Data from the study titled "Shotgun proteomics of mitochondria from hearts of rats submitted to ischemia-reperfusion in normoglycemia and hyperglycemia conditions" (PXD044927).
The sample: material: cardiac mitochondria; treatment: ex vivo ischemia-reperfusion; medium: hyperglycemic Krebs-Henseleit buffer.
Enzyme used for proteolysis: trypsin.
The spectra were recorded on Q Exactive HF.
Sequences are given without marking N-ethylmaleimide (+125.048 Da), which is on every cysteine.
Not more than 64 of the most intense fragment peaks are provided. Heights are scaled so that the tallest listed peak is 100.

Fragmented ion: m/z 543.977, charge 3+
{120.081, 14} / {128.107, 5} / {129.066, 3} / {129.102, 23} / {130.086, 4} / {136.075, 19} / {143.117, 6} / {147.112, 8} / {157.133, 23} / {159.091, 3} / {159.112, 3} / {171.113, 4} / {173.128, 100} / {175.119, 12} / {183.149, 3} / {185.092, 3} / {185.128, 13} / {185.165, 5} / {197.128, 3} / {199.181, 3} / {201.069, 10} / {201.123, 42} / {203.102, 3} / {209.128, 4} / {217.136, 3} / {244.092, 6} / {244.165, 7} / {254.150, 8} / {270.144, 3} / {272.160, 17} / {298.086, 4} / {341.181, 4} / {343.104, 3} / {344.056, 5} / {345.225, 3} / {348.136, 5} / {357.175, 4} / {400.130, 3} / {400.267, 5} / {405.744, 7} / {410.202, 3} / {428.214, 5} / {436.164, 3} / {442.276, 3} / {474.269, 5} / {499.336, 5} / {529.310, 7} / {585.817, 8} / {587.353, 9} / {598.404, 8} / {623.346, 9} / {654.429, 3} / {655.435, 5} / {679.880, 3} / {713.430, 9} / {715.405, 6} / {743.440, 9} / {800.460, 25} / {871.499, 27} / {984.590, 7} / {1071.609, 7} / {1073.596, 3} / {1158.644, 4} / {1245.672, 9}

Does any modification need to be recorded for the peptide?
None.

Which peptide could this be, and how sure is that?
SLAISSSLASDVVRPK [0.99]

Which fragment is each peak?
y1-H2O 129.102 | y1-NH3 130.086 | y1 147.112 | internal LA-CO 157.133 | a2 173.128 | internal LA 185.128 | b2 201.123 | y2 244.165 | b3-H2O 254.150 | b3 272.160 | y3 400.267 | y4 499.336 | y5 598.404 | y12²⁺ 623.346 | y13²⁺ 679.880 | y6 713.430 | y14²⁺ 715.405 | y7 800.460 | y8 871.499 | y9 984.590 | y10 1071.609 | y11 1158.644 | y12 1245.672

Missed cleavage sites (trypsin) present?
Zero.

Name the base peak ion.
m/z 173.128 is assigned as a2, that is, the first 2 residues (SL), charge 1+, minus CO.